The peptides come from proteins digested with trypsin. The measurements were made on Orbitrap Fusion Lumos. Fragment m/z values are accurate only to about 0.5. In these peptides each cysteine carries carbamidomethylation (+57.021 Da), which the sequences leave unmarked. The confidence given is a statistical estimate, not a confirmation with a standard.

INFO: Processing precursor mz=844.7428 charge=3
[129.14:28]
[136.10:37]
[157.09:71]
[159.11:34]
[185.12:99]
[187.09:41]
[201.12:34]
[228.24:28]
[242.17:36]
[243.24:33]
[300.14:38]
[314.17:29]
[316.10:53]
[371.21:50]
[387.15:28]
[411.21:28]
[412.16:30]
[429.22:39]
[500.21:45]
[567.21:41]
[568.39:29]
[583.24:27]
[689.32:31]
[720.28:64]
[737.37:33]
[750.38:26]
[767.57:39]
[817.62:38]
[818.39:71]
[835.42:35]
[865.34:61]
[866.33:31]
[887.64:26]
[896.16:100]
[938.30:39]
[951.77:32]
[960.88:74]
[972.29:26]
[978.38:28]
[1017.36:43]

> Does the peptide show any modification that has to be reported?
Negative.

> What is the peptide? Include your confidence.
LAEDALEGVTGLVEYHDHFNRF
Conf.: 99%

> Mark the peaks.
136.10: immonium Y, 157.09: a2, 185.12: b2, 314.17: b3, 411.21: b4-H2O, 429.22: b4, 500.21: b5, 583.24: y4, 720.28: y5, 767.57: y12 2+, 835.42: y6, 887.64: y15-NH3 2+, 896.16: y15 2+, 960.88: y16 2+, 972.29: y7, 1017.36: y17 2+

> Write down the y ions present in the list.
y4, y5, y6, y7, y12, y15, y16 and y17.

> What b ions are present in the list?
b2, b3, b4 and b5.